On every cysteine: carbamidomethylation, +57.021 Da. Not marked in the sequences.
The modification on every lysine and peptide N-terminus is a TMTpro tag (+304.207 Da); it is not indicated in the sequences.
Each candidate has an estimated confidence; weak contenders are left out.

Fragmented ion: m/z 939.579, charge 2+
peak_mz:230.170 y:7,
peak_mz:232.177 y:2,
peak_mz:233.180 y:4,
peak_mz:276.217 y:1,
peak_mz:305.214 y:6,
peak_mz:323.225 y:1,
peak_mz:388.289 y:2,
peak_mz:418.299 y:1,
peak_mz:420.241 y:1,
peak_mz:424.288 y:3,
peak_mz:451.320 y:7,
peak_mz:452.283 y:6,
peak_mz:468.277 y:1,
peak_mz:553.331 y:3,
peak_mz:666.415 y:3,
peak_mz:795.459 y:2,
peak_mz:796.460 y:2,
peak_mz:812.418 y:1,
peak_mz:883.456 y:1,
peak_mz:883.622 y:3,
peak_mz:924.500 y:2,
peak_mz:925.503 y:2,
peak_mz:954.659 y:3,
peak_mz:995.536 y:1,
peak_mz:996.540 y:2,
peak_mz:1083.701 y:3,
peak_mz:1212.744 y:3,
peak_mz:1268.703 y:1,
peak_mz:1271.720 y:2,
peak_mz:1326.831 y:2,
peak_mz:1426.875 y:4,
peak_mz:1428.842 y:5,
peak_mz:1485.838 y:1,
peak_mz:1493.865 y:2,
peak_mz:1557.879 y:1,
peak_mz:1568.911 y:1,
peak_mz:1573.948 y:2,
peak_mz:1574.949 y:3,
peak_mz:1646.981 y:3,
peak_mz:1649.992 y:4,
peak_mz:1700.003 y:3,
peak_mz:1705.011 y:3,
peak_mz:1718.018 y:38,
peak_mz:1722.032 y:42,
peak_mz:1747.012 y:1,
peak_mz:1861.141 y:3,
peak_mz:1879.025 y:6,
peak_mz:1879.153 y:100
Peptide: FTLEEAKK
Conf.: 0.90
Modified residues: only the fixed ones
Calculated monoisotopic mass: 1877.1444 Da
Bond coverage: 7 of 7
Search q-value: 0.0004
Organism: Python bivittatus
Precursor neutral mass: 1877.143 Da
Peak labels:
  451.320 y1+
  452.283 b1+
  305.214 tag ion
  1426.875 y7+
  883.622 y2+
  553.331 b2+
  1083.701 y4+
  954.659 y3+
  1212.744 y5+
  424.288 a1+
  666.415 b3+
  795.459 b4+
  924.500 b5+
  995.536 b6+

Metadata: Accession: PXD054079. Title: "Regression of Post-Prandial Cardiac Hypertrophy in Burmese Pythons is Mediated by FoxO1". Species sampled: Python bivittatus. Experimental condition: material: heart ventricle tissue; mixed: pooled feeding timepoints (TMT multiplex). Proteolytic enzyme: trypsin. The instrument used was Q Exactive HF-X. Note that fragments of known charge are reported as if singly charged.